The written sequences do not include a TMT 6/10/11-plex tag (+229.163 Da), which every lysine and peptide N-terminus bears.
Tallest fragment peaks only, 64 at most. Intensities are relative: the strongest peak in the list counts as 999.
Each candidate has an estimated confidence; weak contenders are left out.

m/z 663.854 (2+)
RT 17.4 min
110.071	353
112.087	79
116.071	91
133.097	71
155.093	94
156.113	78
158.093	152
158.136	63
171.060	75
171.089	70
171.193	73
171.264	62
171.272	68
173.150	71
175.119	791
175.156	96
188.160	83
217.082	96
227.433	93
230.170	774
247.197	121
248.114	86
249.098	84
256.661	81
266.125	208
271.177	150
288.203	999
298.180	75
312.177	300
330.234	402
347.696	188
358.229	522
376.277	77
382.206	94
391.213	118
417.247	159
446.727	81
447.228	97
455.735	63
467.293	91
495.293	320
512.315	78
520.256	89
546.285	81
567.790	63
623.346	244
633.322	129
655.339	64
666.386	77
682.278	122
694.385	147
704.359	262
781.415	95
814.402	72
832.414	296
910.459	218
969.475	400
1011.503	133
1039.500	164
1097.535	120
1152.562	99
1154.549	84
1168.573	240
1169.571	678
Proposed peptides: {"QHQASEEIR": "99%"}
Formula: C52[13C]4H92N17[15N]O19
Calculated mass: 1325.6891 Da
Share of listed intensity explained: 70%
Bonds covered: 8 of 8
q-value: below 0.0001
Protein match: Spectrin beta chain, erythrocytic (SPTB, P11277)
Protein positions: 1973-1981
Taxon: Homo sapiens
Matched peaks: 110.071 [imm. H], 112.087 [imm. R-NH3], 158.093 [y1-NH3], 175.119 [y1], 217.082 [int SE], 230.170 [tag ion], 266.125 [int HQ], 271.177 [y2-NH3], 288.203 [y2], 330.234 [a1], 347.696 [b4^2], 358.229 [b1], 382.206 [b5-H2O^2], 391.213 [b5^2], 417.247 [y3], 446.727 [b6-H2O^2], 455.735 [b6^2], 467.293 [a2], 495.293 [b2], 520.256 [b7^2], 546.285 [y4], 567.790 [b8-H2O^2], 623.346 [b3], 633.322 [y5], 655.339 [p-NH3^2], 666.386 [a4], 694.385 [b4], 704.359 [y6], 781.415 [b5], 814.402 [y7-H2O], 832.414 [y7], 910.459 [b6], 969.475 [y8], 1011.503 [a7], 1039.500 [b7]

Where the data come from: Source species: Homo sapiens. Peptides were produced with trypsin as the protease. The instrument in this experiment was LTQ Orbitrap; ions were fragmented by HCD.